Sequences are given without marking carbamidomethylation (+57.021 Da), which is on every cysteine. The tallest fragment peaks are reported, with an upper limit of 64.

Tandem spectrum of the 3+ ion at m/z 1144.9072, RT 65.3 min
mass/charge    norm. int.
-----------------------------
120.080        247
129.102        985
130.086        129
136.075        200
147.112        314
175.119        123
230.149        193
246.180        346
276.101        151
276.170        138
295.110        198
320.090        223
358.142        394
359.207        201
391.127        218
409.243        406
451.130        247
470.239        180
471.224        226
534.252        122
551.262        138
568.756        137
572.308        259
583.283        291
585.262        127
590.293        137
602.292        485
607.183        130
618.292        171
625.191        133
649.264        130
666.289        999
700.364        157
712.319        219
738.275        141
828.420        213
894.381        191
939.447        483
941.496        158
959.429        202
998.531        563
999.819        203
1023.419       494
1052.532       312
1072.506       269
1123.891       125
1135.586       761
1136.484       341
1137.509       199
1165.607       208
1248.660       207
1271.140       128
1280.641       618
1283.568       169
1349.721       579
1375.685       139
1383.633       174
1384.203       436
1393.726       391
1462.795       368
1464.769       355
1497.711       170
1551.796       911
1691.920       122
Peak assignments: 147.112 is y1, 246.180 is y2, 409.243 is y3, 572.308 is y4, 700.364 is y5, 828.420 is y6, 941.496 is y7, 998.531 is y8, 1135.586 is y9, 1248.660 is y10, 1349.721 is y11, 1462.795 is y12, 1691.920 is y14, 1384.203 is y23(2+), 276.170 is b2, 551.262 is b4, 666.289 is b5, 894.381 is b7, 1023.419 is b8, 568.756 is b9(2+), 1283.568 is b10, 129.102 is y1-H2O, 130.086 is y1-NH3, 1375.685 is y23-NH3(2+), 359.207 is b3-CH4SO, 602.292 is b5-CH4SO, 649.264 is b5-NH3, 959.429 is b8-CH4SO, 1072.506 is b9-CH4SO, 230.149 is TK internal, 276.101 is M[+15.9949]Q internal, 295.110 is FM[+15.9949] internal, 358.142 is PME internal, 391.127 is M[+15.9949]QD internal, 471.224 is PMEI internal, 618.292 is PMEIF internal, 120.080 is imm(F), 136.075 is imm(Y)
Best candidate: KFM[+15.9949]QDPMEIFVDDETKLTLHGLQQYYVK (99%)
Modifications: oxidation on M3; Elemental formula: C156H238N36O47S2; Precursor error: +6.3 ppm; Explained intensity: 64%; Backbone bonds with an ion: 20 of 27; From protein: Spliceosome RNA helicase DDX39B (DDX39B, Q13838); Species: Homo sapiens; Observed mass: 3431.700 Da; Residues whose order the peaks leave open: K1-F2, M3-Q4, P6-M7, V11-E14, T15-K16

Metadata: The sample was obtained from Homo sapiens. Recorded for this sample: clinical group: histologically normal; time: fetal; material: testis; extract: basic reversed-phase peptide fractionation; method: basic reversed-phase fractionation, LTQ Orbitrap Elite; fraction: 14. The digesting enzyme was trypsin. Fragmentation | HCD.